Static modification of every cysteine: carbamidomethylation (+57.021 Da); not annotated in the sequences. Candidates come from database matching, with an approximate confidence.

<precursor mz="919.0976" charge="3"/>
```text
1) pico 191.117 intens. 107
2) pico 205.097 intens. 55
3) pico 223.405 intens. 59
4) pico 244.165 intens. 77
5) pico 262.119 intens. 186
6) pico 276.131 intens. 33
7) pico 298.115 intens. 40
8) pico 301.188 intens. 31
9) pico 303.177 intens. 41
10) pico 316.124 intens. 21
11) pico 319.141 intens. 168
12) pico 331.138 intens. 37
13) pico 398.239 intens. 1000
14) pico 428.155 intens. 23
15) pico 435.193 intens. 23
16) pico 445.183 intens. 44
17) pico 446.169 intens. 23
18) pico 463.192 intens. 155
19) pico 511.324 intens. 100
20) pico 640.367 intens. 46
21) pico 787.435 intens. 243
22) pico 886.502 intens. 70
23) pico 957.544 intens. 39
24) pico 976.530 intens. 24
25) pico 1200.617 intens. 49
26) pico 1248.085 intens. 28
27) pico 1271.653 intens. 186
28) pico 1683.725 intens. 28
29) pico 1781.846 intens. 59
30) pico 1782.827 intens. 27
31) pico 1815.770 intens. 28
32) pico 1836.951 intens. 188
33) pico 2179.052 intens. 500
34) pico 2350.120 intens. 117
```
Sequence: (+43.01)-AFGSGNPDEMANHLAENAVFEIPGPK
Estimated probability: 0.90
PTMs: carbamylation on the N-terminus; Molecular formula: C120H179N33O40S; Intensity explained: 81%; Cleavages seen: 15 of 25; Source protein: SnoaL-like domain-containing protein (NVIE_013000, A0A060HJT8); Organism: Nitrososphaera viennensis; Precursor neutral mass: 2754.271 Da
Assigned peaks: 205.097 -> int FG; 244.165 -> y2; 262.119 -> b2; 301.188 -> y3; 316.124 -> int GSGN; 319.141 -> b3; 398.239 -> y4; 445.183 -> b5-H2O; 446.169 -> int EMAN; 463.192 -> b5; 511.324 -> y5; 640.367 -> y6; 787.435 -> y7; 886.502 -> y8; 957.544 -> y9; 1200.617 -> y11; 1271.653 -> y12; 2179.052 -> y20; 2350.120 -> y22

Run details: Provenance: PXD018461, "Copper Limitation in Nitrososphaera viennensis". The origin of the sample is Nitrososphaera viennensis EN76. Digest: trypsin. Note that the instrument was Q Exactive Plus. Fragment m/z values are singly charged equivalents where a charge could be assigned, and as recorded otherwise.